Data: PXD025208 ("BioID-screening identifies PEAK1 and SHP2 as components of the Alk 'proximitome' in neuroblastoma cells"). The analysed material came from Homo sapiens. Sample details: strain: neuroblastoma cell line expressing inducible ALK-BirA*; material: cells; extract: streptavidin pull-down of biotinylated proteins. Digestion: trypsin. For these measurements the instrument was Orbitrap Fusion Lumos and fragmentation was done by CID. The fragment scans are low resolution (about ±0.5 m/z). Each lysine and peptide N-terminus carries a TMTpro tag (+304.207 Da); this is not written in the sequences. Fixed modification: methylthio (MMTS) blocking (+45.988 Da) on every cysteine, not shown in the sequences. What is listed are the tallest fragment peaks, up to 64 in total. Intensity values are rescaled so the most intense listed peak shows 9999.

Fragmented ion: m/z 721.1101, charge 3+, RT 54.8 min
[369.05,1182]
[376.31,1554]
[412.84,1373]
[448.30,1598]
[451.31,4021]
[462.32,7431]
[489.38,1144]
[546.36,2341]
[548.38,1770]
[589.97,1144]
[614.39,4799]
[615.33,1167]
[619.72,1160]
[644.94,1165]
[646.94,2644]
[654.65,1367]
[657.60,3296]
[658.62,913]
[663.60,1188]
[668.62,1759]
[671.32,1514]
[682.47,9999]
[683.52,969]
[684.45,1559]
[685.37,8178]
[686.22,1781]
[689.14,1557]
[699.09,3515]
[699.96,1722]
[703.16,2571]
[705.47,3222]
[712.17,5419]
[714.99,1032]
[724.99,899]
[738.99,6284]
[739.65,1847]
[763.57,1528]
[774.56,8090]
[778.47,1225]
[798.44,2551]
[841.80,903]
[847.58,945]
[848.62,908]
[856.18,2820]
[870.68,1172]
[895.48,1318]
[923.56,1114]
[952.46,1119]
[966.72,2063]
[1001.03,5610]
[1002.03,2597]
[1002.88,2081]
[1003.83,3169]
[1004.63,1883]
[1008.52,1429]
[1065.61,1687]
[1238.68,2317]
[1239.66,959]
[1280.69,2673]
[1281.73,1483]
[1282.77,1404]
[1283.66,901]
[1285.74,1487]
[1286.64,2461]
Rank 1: KSVPASNAIAYK
Probability correct: 99%
Could also be: none in contention
Elemental formula: C80[13C]21H168N18[15N]6O26
Calculated mass: 2160.3088 Da
Precursor error: -0.2 ppm
Explained intensity: 45%
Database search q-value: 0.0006
Protein: DENN domain-containing protein 4C (DENND4C, Q5VZ89)
Organism: Homo sapiens
Measured neutral mass: 2160.308 Da
Interpreted peaks:
[369.05,1182] "n/a"
[376.31,1554] "n/a"
[412.84,1373] "b2(2+)"
[448.30,1598] "n/a"
[451.31,4021] "y1"
[462.32,7431] "b3(2+)"
[489.38,1144] "n/a"
[546.36,2341] "b5(2+)"
[548.38,1770] "n/a"
[589.97,1144] "b6(2+)"
[614.39,4799] "y2"
[615.33,1167] "y2 isotope"
[619.72,1160] "n/a"
[644.94,1165] "n/a"
[646.94,2644] "b7(2+)"
[654.65,1367] "n/a"
[657.60,3296] "n/a"
[658.62,913] "n/a"
[663.60,1188] "n/a"
[668.62,1759] "n/a"
[671.32,1514] "n/a"
[682.47,9999] "b8(2+)"
[683.52,969] "n/a"
[684.45,1559] "n/a"
[685.37,8178] "y3"
[686.22,1781] "y3 isotope"
[689.14,1557] "n/a"
[699.09,3515] "n/a"
[699.96,1722] "n/a"
[703.16,2571] "n/a"
[705.47,3222] "n/a"
[712.17,5419] "n/a"
[714.99,1032] "n/a"
[724.99,899] "n/a"
[738.99,6284] "b9(2+)"
[739.65,1847] "n/a"
[763.57,1528] "n/a"
[774.56,8090] "b10(2+)"
[778.47,1225] "n/a"
[798.44,2551] "y4"
[841.80,903] "n/a"
[847.58,945] "n/a"
[848.62,908] "n/a"
[856.18,2820] "b11(2+)"
[870.68,1172] "n/a"
[895.48,1318] "n/a"
[923.56,1114] "b3"
[952.46,1119] "n/a"
[966.72,2063] "n/a"
[1001.03,5610] "n/a"
[1002.03,2597] "n/a"
[1002.88,2081] "n/a"
[1003.83,3169] "n/a"
[1004.63,1883] "n/a"
[1008.52,1429] "n/a"
[1065.61,1687] "n/a"
[1238.68,2317] "y9"
[1239.66,959] "y9 isotope"
[1280.69,2673] "n/a"
[1281.73,1483] "n/a"
[1282.77,1404] "n/a"
[1283.66,901] "n/a"
[1285.74,1487] "n/a"
[1286.64,2461] "n/a"